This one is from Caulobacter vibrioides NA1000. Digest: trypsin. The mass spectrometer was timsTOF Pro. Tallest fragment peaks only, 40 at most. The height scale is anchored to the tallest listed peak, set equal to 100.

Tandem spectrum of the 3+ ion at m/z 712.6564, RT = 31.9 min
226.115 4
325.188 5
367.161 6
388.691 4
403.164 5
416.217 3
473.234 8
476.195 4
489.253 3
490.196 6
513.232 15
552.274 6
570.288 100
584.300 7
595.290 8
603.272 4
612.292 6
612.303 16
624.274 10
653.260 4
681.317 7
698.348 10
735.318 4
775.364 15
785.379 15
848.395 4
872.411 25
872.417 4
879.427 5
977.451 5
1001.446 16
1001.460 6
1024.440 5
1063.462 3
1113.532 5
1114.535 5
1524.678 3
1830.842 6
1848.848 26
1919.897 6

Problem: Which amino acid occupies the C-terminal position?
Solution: K, that is, lysine.

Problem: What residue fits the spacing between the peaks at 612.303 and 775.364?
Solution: The two peaks differ by 163.061; this matches tyrosine (Y), residue mass 163.063.

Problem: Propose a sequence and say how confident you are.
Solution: DTAPQVYSC(+57.02)LESSQPGPDGK, 99%

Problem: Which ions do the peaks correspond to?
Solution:
| m/z | ion |
|---|---|
| 570.29 | y6 |
| 1848.85 | y17 |
| 872.41 | y9 |
| 612.30 | b6 |
| 513.23 | b5 |
| 775.36 | b7 |
| 785.38 | y8 |
| 698.35 | y7 |
| 473.23 | y5 |
| 681.32 | y13++ |
| 367.16 | b4-H2O |
| 490.20 | int SC(+57.02)LE |
| 552.27 | y6-H2O |
| 1830.84 | y17-H2O |
| 1919.90 | y18 |
| 1001.46 | y10 |
| 325.19 | int PQV |
| 1114.54 | y11 |
| 403.16 | int C(+57.02)LE |
| 735.32 | int PQVYSC(+57.02) |
| 416.22 | y4 |
| 1524.68 | y14 |

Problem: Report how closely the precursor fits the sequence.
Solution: The calculated value is m/z 712.6565, and the resulting error is -0.2 ppm.

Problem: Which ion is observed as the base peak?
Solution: The ion at m/z 570.288 is y6, corresponding to the last 6 residues (PGPDGK), charge 1+.